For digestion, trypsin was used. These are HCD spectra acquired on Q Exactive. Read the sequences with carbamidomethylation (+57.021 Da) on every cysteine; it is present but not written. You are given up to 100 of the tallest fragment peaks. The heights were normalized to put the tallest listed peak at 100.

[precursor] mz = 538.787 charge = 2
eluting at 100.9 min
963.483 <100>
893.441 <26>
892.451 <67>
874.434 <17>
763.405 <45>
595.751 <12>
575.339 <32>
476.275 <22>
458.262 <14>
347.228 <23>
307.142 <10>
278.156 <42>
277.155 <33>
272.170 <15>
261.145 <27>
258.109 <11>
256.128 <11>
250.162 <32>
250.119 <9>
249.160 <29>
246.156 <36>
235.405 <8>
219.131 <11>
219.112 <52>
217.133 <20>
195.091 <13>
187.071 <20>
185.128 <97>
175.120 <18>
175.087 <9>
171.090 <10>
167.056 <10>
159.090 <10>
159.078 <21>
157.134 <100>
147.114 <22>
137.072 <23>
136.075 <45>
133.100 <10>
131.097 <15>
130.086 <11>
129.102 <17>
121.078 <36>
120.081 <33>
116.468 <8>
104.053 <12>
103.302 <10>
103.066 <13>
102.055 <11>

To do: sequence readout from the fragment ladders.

Precursor m/z = 538.787, charge = 2+, neutral mass = 1075.559 Da.

For the y series, read from the C-terminus and start from water plus a proton (19.018):
y1 147.114: +128.096 = K
y3 347.228: +200.114 = a mass that would fit L/I + S, or T + V
y4 476.275: +129.047 = E
y5 575.339: +99.064 = V
y7 763.405: +188.066 = a mass that would fit G + M, or S + T
y8 892.451: +129.046 = E
y9 963.483: +71.032 = A
MH+ - last y ion: 113.08 = L/I

Reading, N- to C-terminus: LAE[188.066]VE[200.114]K (unresolved stretches are given as masses). Each L may be isoleucine.

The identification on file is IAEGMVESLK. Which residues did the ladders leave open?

188.066 = GM (calculated 188.062)
200.114 = SL (calculated 200.116)
Its calculated mass is 1075.558 Da, and the precursor gives 1075.559.

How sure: 0.99
Labelled peaks:
147.114,y1
347.228,y3
476.275,y4
575.339,y5
763.405,y7
892.451,y8
963.483,y9
185.128,b2
129.102,y1-18
130.086,y1-17
458.262,y4-18
874.434,y8-18
157.134,a2
159.078,int EG-28
187.071,int EG
258.109,int AEG
102.055,E immonium
104.053,M immonium